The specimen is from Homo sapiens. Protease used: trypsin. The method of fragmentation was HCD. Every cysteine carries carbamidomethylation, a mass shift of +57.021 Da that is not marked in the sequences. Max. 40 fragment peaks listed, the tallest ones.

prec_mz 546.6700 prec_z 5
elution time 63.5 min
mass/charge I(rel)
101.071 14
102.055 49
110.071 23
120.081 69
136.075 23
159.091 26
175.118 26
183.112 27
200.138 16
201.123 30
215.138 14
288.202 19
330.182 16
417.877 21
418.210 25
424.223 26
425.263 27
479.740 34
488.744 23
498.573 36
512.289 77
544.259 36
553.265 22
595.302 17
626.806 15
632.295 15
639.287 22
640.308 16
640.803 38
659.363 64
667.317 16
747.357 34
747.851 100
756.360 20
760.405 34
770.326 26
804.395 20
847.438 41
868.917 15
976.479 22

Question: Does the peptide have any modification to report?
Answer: No, none to report.

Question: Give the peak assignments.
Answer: 175.118 -> y1, 288.202 -> y2, 425.263 -> y3, 512.289 -> y4, 659.363 -> y5, 330.182 -> y5++, 760.405 -> y6, 847.438 -> y7, 424.223 -> y7++, 976.479 -> y8, 488.744 -> y8++, 553.265 -> y9++, 667.317 -> y11++, 756.360 -> b12++, 479.740 -> y8-H2O++, 544.259 -> y9-H2O++, 640.308 -> b10-H2O++, 640.803 -> b10-NH3++, 747.357 -> b12-H2O++, 747.851 -> b12-NH3++, 804.395 -> b13-NH3++, 868.917 -> b14-NH3++, 101.071 -> a1, 200.138 -> a2, 102.055 -> immonium E, 110.071 -> immonium H, 120.081 -> immonium F, 136.075 -> immonium Y, 159.091 -> immonium W

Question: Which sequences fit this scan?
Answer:
- QVVAWHRPYCVDLEESTFSHLR | confident, 99%